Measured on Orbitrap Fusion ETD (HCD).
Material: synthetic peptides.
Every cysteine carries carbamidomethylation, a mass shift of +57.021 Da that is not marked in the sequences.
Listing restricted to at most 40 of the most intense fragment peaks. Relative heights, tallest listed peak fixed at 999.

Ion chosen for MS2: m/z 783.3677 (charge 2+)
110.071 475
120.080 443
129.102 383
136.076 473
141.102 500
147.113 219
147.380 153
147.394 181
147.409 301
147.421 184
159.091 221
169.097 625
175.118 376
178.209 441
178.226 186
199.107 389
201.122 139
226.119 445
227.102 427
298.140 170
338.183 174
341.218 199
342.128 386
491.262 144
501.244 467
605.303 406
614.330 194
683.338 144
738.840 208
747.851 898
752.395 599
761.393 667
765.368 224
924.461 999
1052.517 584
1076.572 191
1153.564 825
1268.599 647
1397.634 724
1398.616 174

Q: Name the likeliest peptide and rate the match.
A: APEDTQYFLYYR - 99%

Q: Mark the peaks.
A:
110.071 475 n/a
120.080 443 imm. F
129.102 383 n/a
136.076 473 imm. Y
141.102 500 a2
147.113 219 n/a
147.380 153 n/a
147.394 181 n/a
147.409 301 n/a
147.421 184 n/a
159.091 221 n/a
169.097 625 b2
175.118 376 y1
178.209 441 n/a
178.226 186 n/a
199.107 389 int PE-CO
201.122 139 n/a
226.119 445 n/a
227.102 427 int PE
298.140 170 b3
338.183 174 y2
341.218 199 n/a
342.128 386 int PED
491.262 144 n/a
501.244 467 y3
605.303 406 n/a
614.330 194 y4
683.338 144 n/a
738.840 208 y11-H2O²⁺
747.851 898 y11²⁺
752.395 599 n/a
761.393 667 y5
765.368 224 n/a
924.461 999 y6
1052.517 584 y7
1076.572 191 n/a
1153.564 825 y8
1268.599 647 y9
1397.634 724 y10
1398.616 174 y10 iso1

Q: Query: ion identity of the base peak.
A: What appears at m/z 924.461 is y6, namely the last 6 residues (YFLYYR), charge 1+.